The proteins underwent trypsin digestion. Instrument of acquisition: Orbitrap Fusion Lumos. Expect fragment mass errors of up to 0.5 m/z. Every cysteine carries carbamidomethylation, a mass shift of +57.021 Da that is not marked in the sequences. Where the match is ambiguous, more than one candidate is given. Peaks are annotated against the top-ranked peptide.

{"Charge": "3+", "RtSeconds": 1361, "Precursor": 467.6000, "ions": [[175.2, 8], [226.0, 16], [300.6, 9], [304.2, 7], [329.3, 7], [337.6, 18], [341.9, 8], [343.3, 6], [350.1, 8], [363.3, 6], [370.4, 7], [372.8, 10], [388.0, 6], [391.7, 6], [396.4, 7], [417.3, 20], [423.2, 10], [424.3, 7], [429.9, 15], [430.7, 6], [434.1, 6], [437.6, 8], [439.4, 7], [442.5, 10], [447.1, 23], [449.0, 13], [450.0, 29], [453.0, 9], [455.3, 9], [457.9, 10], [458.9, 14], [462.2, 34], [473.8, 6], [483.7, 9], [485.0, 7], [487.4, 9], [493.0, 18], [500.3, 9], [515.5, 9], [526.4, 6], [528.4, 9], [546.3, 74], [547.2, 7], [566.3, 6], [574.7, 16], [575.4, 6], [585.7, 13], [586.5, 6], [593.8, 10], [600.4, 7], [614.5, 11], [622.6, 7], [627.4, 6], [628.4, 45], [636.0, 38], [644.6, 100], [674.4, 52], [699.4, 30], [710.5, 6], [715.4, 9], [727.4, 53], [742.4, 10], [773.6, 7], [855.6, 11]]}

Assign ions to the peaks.
175.2 (y1) | 304.2 (y2) | 337.6 (y5^2) | 343.3 (a3) | 417.3 (y3) | 493.0 (b8^2) | 500.3 (b4) | 546.3 (y4) | 547.2 (y4 isotope) | 593.8 (y9^2) | 628.4 (b5) | 644.6 (y10^2) | 674.4 (y5) | 710.5 (b6-17) | 727.4 (b6) | 773.6 (y6) | 855.6 (b7)

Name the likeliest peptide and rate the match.
ITREQVKEIER
Confidence: almost certain, 99%
Other contenders: none close

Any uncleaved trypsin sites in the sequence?
Missed cleavage count: 2; located after R3 and K7.

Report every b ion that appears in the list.
b4, b5, b6, b7 and b8.

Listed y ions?
y1, y2, y3, y4, y5, y6, y9 and y10.

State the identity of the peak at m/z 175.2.
That's y1 at m/z 175.2, in other words the last residue (R), charge 1+.